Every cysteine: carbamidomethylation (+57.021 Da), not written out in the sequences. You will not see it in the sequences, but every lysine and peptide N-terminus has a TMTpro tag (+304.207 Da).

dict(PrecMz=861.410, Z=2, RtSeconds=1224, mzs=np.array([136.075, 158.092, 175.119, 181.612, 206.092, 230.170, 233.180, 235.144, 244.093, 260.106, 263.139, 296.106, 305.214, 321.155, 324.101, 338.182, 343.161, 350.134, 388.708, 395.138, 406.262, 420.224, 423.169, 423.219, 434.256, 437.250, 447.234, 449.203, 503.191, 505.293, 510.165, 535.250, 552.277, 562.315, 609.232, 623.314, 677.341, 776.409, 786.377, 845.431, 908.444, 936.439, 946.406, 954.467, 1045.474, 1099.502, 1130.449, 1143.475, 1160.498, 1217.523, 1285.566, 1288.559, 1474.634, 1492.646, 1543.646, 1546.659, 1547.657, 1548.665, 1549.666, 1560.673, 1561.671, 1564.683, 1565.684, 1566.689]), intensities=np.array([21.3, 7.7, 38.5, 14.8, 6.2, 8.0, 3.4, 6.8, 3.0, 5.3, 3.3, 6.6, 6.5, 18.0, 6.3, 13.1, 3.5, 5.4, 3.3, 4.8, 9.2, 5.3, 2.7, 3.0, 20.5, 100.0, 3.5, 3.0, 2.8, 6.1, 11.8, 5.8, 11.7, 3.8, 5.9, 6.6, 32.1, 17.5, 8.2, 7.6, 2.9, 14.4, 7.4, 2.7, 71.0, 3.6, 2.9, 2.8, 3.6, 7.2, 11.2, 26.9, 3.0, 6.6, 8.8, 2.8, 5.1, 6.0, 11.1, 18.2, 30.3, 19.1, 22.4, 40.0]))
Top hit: EAGDVCYADVYR (confidence 99%)
Bond coverage: 11 of 11
Protein: Serine/arginine-rich splicing factor 1 (SRSF1, Q07955)
Residues: 143-154
Precursor neutral mass: 1720.805 Da
Peak identities: y(3) = 437.25 | y(8) = 1045.47 | y(1) = 175.12 | b(4) = 677.34 | y(11) = 1288.56 | imm Y = 136.08 | b(1) = 434.26 | y(2)-17 = 321.16 | b(5) = 776.41 | b(6) = 936.44 | y(2) = 338.18 | int(CYAD) = 510.17 | y(4) = 552.28 | b(9) = 1285.57 | a(1) = 406.26 | y(6) = 786.38 | y(1)-17 = 158.09 | y(7) = 946.41 | y(10) = 1217.52 | int(VY-28) = 235.14 | int(CY-28) = 296.11 | y(5) = 623.31 | intact tag = 305.21 | int(CY) = 324.10 | b(2) = 505.29 | y(4)-17 = 535.25 | int(YAD) = 350.13 | int(VC) = 260.11 | y(3)-17 = 420.22 | int(CYA) = 395.14 | b(3) = 562.32 | b(7) = 1099.50 | y(9) = 1160.50 | int(AGDV) = 343.16 | int(VY) = 263.14 | int(YADV) = 449.20 | int(AGD) = 244.09 | a(6) = 908.44 | y(9)-17 = 1143.48 | int(VCY) = 423.17

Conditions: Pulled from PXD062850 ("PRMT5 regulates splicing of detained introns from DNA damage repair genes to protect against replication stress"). The biological material was derived from Homo sapiens. Sample details: material: Merkel cell carcinoma cells. For digestion, trypsin was used. The mass spectrometer used was Orbitrap Eclipse, with HCD as the fragmentation method.